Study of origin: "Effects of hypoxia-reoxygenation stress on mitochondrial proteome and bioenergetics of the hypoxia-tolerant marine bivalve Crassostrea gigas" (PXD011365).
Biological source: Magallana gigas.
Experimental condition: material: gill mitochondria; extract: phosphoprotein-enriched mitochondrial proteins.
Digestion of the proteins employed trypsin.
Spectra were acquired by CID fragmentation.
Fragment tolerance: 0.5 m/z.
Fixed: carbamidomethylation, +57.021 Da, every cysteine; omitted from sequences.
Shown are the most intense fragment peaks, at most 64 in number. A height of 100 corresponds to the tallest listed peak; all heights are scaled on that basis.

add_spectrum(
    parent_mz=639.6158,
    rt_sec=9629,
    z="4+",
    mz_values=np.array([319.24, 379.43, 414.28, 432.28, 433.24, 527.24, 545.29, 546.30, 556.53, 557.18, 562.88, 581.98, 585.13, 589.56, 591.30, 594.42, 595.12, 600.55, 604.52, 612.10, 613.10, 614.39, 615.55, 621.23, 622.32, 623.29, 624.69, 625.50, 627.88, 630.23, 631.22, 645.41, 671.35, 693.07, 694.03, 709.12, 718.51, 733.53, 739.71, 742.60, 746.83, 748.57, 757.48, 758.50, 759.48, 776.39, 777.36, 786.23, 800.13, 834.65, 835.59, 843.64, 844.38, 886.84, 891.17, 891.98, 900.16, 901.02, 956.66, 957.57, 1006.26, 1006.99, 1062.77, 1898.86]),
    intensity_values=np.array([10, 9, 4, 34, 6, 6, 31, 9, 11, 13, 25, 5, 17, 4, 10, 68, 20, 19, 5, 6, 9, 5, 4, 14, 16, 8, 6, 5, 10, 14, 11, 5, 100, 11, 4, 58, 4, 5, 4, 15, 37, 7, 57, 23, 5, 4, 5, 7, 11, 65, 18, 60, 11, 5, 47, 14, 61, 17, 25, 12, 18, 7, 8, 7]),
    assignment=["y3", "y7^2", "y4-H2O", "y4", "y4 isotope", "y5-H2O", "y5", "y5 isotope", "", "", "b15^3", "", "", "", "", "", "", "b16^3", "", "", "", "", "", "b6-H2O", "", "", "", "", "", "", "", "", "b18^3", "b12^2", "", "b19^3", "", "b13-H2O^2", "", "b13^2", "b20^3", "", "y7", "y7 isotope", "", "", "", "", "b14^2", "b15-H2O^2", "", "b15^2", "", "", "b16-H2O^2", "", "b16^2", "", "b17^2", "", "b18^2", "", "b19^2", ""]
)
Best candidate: IMVTHGVHWLPLVDSIIVLIDGK (confidence 0.90)
Modified residues: none | Molecular formula: C120H195N29O30S | Calculated mass: 2554.4345 Da | Precursor mass error: -0.2 ppm | Explained intensity: 67% | Neutral mass: 2554.434 Da | Order taken from the database: I1-L12, D21-K23